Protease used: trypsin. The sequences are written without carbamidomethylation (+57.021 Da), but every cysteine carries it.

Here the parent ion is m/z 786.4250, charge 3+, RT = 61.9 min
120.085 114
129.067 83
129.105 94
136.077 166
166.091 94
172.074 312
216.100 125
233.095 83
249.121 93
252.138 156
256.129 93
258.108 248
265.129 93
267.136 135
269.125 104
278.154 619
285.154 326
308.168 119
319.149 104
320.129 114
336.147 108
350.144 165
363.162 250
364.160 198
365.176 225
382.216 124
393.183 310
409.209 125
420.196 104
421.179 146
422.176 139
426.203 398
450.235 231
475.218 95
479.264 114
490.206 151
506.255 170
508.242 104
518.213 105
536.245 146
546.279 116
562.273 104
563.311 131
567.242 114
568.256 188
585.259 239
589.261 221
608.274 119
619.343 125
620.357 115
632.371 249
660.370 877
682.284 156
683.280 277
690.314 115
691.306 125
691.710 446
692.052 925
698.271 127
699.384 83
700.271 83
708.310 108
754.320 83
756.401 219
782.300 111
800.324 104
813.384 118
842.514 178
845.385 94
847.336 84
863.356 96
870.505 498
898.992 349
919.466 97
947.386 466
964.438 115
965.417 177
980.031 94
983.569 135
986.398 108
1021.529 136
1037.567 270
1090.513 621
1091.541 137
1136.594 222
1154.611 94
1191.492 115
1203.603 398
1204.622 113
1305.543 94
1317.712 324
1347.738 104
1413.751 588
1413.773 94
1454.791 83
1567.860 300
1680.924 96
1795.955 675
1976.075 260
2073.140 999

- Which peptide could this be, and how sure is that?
  GNLPPGPTPLPIIGNYHLIDMK [near certain, 99%]

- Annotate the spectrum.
  imm. Y at 136.08, b2 at 172.07, int. GPT at 256.13, y2 at 278.15, b3 at 285.15, b4-NH3 at 365.18, y3 at 393.18, int. PPGPT at 450.24, b5 at 479.26, y4 at 506.26, y5 at 619.34, y19+++ at 691.71, y6 at 756.40, y7 at 919.47, y18-NH3++ at 980.03, y10 at 1203.60, y12 at 1413.75, y18 at 1976.08, y19 at 2073.14